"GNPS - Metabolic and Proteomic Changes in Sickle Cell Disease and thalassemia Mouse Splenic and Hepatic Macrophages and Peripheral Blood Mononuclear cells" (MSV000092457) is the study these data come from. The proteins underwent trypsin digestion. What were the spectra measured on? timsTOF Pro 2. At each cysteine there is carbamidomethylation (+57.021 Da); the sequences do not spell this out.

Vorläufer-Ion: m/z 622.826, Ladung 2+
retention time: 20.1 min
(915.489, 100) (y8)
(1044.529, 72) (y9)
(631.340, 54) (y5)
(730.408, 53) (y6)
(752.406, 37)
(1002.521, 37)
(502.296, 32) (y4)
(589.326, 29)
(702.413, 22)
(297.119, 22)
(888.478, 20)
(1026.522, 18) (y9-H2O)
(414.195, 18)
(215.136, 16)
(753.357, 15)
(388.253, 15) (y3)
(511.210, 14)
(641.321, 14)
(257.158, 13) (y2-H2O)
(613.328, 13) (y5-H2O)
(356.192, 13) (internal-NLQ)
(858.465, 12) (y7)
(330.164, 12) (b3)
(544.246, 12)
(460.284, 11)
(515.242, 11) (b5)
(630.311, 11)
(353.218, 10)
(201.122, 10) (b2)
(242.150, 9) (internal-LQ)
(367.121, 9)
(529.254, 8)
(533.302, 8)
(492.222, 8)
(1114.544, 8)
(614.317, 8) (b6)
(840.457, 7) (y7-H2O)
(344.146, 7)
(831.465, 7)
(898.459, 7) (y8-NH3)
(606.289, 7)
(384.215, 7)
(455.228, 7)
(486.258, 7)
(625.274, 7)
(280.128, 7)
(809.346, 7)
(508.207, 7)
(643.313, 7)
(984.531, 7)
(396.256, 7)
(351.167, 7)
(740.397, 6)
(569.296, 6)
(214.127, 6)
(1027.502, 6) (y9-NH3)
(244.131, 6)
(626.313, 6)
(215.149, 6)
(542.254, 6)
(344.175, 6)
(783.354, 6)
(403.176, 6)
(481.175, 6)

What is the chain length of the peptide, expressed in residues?
The peptide is 11 residues long.

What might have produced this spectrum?
SLEGQVENLQK
Assignment confidence: 99%
Looks chimeric with: LENGEIETIAR [z=2] - 414.195 (b4) | 460.284 (y4) | 589.326 (y5) | 702.413 (y6) | 888.478 (y8) | 1002.521 (y9)